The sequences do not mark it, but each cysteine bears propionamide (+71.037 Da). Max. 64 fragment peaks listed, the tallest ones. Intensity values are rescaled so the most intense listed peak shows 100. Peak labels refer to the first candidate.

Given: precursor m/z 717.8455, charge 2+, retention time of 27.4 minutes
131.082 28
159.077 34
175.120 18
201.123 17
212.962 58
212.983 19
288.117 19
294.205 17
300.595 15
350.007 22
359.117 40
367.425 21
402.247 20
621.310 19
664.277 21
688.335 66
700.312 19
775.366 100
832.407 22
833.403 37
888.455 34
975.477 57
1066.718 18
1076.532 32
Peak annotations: 175.120 (y1); 402.247 (y3); 688.335 (y7); 775.366 (y8); 888.455 (y9); 975.477 (y10); 1076.532 (y11); 159.077 (b2); 288.117 (b3); 131.082 (a2); 201.123 (internal SL)
Best hit: SAEATSLSGGGDINR - 0.99
Mods: none
Error: +1.3 ppm
Intensity explained: 56%
Cleavages seen: 9 of 14
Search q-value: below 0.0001
From protein: Phosphatidylinositol 4-phosphate 3-kinase C2 domain-containing subunit alpha (PIK3C2A, E1BE68)
Position in protein: 616-630
Neutral mass: 1433.676 Da
Order not shown by the fragments: S1-A2, G9-D12, I13-N14

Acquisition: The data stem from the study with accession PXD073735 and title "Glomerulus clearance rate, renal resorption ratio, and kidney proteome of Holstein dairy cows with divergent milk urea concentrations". organism=Bos taurus. Experimental condition: strain: German Holstein; material: kidney cortex and medulla; medium: total mixed ration, 15% crude protein. The peptides come from proteins digested with trypsin. For these measurements the instrument was Q Exactive HF.